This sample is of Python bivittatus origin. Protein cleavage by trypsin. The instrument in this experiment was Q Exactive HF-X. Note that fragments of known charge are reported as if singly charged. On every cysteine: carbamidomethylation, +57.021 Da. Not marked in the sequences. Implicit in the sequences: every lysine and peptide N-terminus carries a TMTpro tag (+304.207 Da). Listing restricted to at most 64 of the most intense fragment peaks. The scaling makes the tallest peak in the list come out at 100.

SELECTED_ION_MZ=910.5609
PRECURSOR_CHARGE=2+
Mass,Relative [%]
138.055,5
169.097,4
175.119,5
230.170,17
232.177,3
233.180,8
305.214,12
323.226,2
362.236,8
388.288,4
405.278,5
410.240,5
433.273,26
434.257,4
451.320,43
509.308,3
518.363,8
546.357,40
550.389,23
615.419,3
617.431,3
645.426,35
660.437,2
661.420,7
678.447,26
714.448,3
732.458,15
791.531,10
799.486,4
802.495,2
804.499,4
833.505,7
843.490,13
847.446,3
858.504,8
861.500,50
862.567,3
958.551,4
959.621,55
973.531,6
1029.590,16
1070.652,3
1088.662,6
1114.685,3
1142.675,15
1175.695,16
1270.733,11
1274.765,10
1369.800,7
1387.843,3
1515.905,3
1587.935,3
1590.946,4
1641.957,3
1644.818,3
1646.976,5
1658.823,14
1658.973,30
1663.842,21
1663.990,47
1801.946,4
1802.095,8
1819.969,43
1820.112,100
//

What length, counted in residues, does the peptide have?
12 residues.

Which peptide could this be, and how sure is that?
GAIVSEPAIQVK - 0.99

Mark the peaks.
169.10 PA internal
305.21 cleaved tag
362.24 b1
405.28 a2
410.24 PAIQ internal
433.27 b2
451.32 y1
509.31 PAIQV internal
518.36 a3
546.36 b3
550.39 y2
617.43 a4
645.43 b4
660.44 y3-H2O
661.42 y3-NH3
678.45 y3
714.45 b5-H2O
732.46 b5
791.53 y4
833.51 a6
843.49 b6-H2O
861.50 b6
862.57 y5
958.55 b7
959.62 y6
1029.59 b8
1070.65 y7-H2O
1088.66 y7
1114.69 a9
1142.68 b9
1175.70 y8
1270.73 b10
1274.77 y9
1369.80 b11
1387.84 y10
1820.11 p

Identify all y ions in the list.
y1, y2, y3, y4, y5, y6, y7, y8, y9 and y10.

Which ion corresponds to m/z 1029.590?
m/z 1029.590: b8, the first 8 residues (GAIVSEPA), charge 1+.